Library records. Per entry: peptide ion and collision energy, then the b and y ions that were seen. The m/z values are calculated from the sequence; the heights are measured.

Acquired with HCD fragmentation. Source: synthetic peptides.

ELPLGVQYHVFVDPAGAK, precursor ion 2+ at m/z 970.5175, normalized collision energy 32
147.113:7.2 "y1"
218.150:5.9 "y2"
243.134:9.6 "b2"
275.171:16.0 "y3"
340.187:5.9 "b3"
346.208:5.0 "y4"
443.261:100.0 "y5"
510.292:4.3 "b5"
520.780:2.5 "y10++"
558.288:12.1 "y6"
602.311:0.7 "y11++"
609.361:3.2 "b6"
657.357:8.1 "y7"
666.341:2.5 "y12++"
715.875:1.7 "y13++"
737.419:1.6 "b7"
744.386:7.3 "y14++"
800.928:2.4 "y15++"
804.425:21.1 "y8"
849.454:44.9 "y16++"
900.483:2.0 "b8"
903.493:12.8 "y9"
905.996:1.2 "y17++"
1037.542:5.3 "b9"
1040.552:15.8 "y10"
1136.610:5.6 "b10"
1203.616:12.3 "y11"
1283.678:2.0 "b11"
1331.674:8.5 "y12"
1382.747:2.2 "b12"
1430.743:3.0 "y13"
1487.764:6.5 "y14"
1497.774:7.5 "b13"
1600.848:2.8 "y15"
1697.901:4.8 "y16"

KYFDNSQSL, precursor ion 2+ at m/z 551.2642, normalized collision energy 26
132.102:46.5 "y1"
219.134:100.0 "y2"
292.166:7.9 "b2"
334.656:1.2 "b5++"
347.193:3.3 "y3"
378.172:12.3 "b6++"
434.225:1.4 "y4"
439.234:16.4 "b3"
442.201:2.8 "b7++"
485.717:25.7 "b8++"
548.267:1.6 "y5"
554.261:14.1 "b4"
663.294:1.4 "y6"
668.304:14.8 "b5"
755.336:23.4 "b6"
810.363:2.0 "y7"
883.394:78.2 "b7"
970.427:46.5 "b8"

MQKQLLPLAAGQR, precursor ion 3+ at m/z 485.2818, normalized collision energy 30
175.119:6.1 "y1"
251.640:0.8 "y5++"
260.106:6.9 "b2"
303.178:1.3 "y2"
315.176:4.8 "b5++"
356.709:36.6 "y7++"
360.199:12.8 "y3"
371.718:2.5 "b6++"
388.201:1.8 "b3"
413.251:0.7 "y8++"
420.244:2.4 "b7++"
431.236:24.9 "y4"
476.786:1.3 "b8++"
502.273:70.7 "y5"
516.260:6.2 "b4"
576.334:1.0 "b11++"
597.870:3.1 "y11++"
615.357:27.4 "y6"
629.344:20.6 "b5"
712.410:100.0 "y7"
742.428:9.7 "b6"
825.494:2.0 "y8"
839.481:1.1 "b7"
938.578:2.0 "y9"
1066.637:0.7 "y10"

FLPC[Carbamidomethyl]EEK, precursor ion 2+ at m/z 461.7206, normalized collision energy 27
147.113:1.2 "y1"
261.160:13.1 "b2"
276.155:1.9 "y2"
331.644:38.4 "y5++"
388.186:1.3 "y6++"
405.198:2.4 "y3"
565.229:5.3 "y4"
662.281:100.0 "y5"
775.365:1.8 "y6"

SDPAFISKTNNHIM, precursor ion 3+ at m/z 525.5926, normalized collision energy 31
150.058:50.2 "y1"
203.066:58.1 "b2"
263.142:19.6 "y2"
365.171:3.8 "y6++"
400.201:5.3 "y3"
472.735:20.0 "y8++"
474.245:7.5 "b9++"
529.277:23.1 "y9++"
602.811:74.9 "y10++"
628.287:5.1 "y5"
638.329:50.8 "y11++"
686.856:100.0 "y12++"
729.335:16.8 "y6"
857.430:6.6 "y7"
944.462:27.9 "y8"
1057.546:8.6 "y9"
1204.614:4.5 "y10"

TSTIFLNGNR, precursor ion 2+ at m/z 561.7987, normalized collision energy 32
175.119:2.9 "y1"
189.087:9.4 "b2"
289.162:1.1 "y2"
290.135:7.1 "b3"
346.183:7.0 "y3"
360.693:2.2 "y6++"
403.219:2.5 "b4"
417.235:0.8 "y7++"
460.226:25.2 "y4"
550.287:0.7 "b5"
573.310:37.8 "y5"
720.379:100.0 "y6"
833.463:25.2 "y7"
934.510:19.3 "y8"
1021.543:2.8 "y9"

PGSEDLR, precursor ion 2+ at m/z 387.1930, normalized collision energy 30
155.081:11.6 "b2"
175.119:27.2 "y1"
288.203:27.9 "y2"
403.230:8.9 "y3"
532.273:2.6 "y4"
619.305:26.7 "y5"
676.326:100.0 "y6"

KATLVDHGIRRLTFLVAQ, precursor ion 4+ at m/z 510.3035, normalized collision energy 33
147.076:100.0 "y1"
200.139:10.4 "b2"
218.114:33.2 "y2"
301.187:2.4 "b3"
414.271:3.2 "b4"
487.960:0.5 "b13+++"
513.340:1.6 "b5"
536.983:12.4 "b14+++"
574.677:60.7 "b15+++"
607.700:77.0 "b16+++"
624.370:0.9 "b11++"
628.366:23.5 "b6"
631.379:45.3 "b17+++"
637.391:6.6 "y11++"
705.920:2.3 "y12++"
731.436:0.7 "b13++"
763.434:1.5 "y13++"
791.466:0.9 "y7"
804.970:4.6 "b14++"
812.968:2.2 "y14++"
861.512:20.5 "b15++"
869.510:2.7 "y15++"
911.047:7.9 "b16++"

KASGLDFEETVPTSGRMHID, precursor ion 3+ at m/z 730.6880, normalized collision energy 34
134.045:1.2 "y1"
200.139:2.7 "b2"
247.129:5.3 "y2"
287.171:1.3 "b3"
344.193:0.9 "b4"
384.188:16.4 "y3"
408.195:1.3 "y7++"
424.711:1.6 "b8++"
457.277:7.0 "b5"
458.719:2.6 "y8++"
489.232:2.4 "b9++"
507.245:33.9 "y9++"
515.228:1.0 "y4"
539.756:2.5 "b10++"
572.304:14.2 "b6"
607.303:2.1 "y11++"
719.372:15.9 "b7"
728.351:5.8 "y6"
815.383:16.7 "y7"
838.418:1.5 "b16++"
848.415:19.0 "b8"
916.431:18.8 "y8"
972.468:2.8 "b18++"
977.457:16.0 "b9"
1013.483:100.0 "y9"
1031.481:2.0 "y19++"
1078.505:13.4 "b10"
1112.552:4.5 "y10"
1177.573:4.6 "b11"
1213.599:2.6 "y11"

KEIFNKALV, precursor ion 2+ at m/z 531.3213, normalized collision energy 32
118.086:21.9 "y1"
231.170:100.0 "y2"
258.145:33.9 "b2"
302.207:4.1 "y3"
371.229:47.6 "b3"
380.721:5.6 "b6++"
402.753:5.6 "y7++"
416.240:56.1 "b7++"
430.302:33.0 "y4"
472.782:55.7 "b8++"
518.297:27.4 "b4"
544.345:27.2 "y5"
632.340:34.9 "b5"
691.414:62.3 "y6"
760.435:48.9 "b6"
804.498:58.4 "y7"
831.472:74.0 "b7"
933.540:45.4 "y8"
944.556:11.6 "b8"

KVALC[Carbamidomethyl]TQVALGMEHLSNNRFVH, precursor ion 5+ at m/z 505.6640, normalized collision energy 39
156.077:100.0 "y1"
228.171:2.7 "b2"
255.145:6.3 "y2"
299.208:10.1 "b3"
337.189:1.4 "b6++"
375.197:3.1 "y9+++"
402.214:2.0 "y3"
412.292:15.4 "b4"
418.211:1.9 "y10+++"
437.220:4.0 "y7++"
480.898:6.7 "y12+++"
486.271:1.2 "b9++"
493.762:5.4 "y8++"
518.593:3.5 "y13+++"
542.272:1.7 "y14+++"
558.315:2.2 "y4"
562.291:15.5 "y9++"
572.323:7.7 "b5"
618.318:2.8 "b17+++"
626.813:5.6 "y10++"
672.358:4.3 "y5"
673.370:3.8 "b6"
692.333:1.8 "y11++"
720.844:18.2 "y12++"
777.386:6.5 "y13++"
786.401:5.2 "y6"
801.429:4.7 "b7"
812.904:3.5 "y14++"
873.433:24.2 "y7"
986.517:15.6 "y8"
1123.576:3.5 "y9"

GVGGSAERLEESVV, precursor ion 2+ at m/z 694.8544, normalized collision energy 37
118.086:29.4 "y1"
157.097:77.4 "b2"
214.119:19.8 "b3"
217.155:31.2 "y2"
271.140:6.2 "b4"
358.172:3.7 "b5"
558.252:18.5 "b7"
714.353:27.1 "b8"
827.437:6.1 "b9"
831.457:11.6 "y7"
956.480:45.6 "b10"
960.500:17.5 "y8"
1031.537:30.3 "y9"
1085.522:64.3 "b11"
1118.569:24.2 "y10"
1172.554:86.9 "b12"
1175.590:17.9 "y11"
1232.612:100.0 "y12"
1271.623:4.0 "b13"

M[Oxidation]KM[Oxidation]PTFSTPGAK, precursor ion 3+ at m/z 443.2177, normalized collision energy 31
147.113:9.0 "y1"
186.616:9.8 "y4++"
212.090:3.7 "b3++"
218.150:8.5 "y2"
275.171:10.7 "y3"
276.138:8.8 "b2"
311.140:7.7 "b5++"
372.224:100.0 "y4"
423.173:13.6 "b3"
473.272:12.4 "y5"
560.304:37.2 "y6"
621.273:5.6 "b5"
707.372:33.8 "y7"
808.420:4.4 "y8"
905.473:1.8 "y9"

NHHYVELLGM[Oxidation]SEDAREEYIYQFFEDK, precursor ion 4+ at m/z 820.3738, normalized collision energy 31
147.113:23.8 "y1"
252.109:23.0 "b2"
262.140:34.5 "y2"
276.619:6.9 "b4++"
326.154:13.3 "b5++"
389.168:32.0 "b3"
390.675:97.3 "b6++"
391.182:50.6 "y3"
447.217:100.0 "b7++"
488.724:5.6 "y7++"
503.759:30.1 "b8++"
532.270:37.9 "b9++"
538.240:39.0 "b14+++"
538.251:39.0 "y4"
552.231:35.3 "b4"
651.300:30.0 "b5"
685.319:49.1 "y5"
780.342:94.9 "b6"
813.378:29.6 "y6"
869.410:31.8 "y13++"
893.426:85.5 "b7"
926.923:22.5 "y14++"
976.441:53.3 "y7"
991.444:25.8 "y15++"
1006.510:22.8 "b8"
1013.950:18.3 "b17++"
1034.960:53.4 "y16++"
1063.532:15.3 "b9"
1095.481:19.7 "b18++"
1108.478:20.3 "y17++"
1136.989:77.0 "y18++"
1152.024:10.5 "b19++"
1193.531:23.0 "y19++"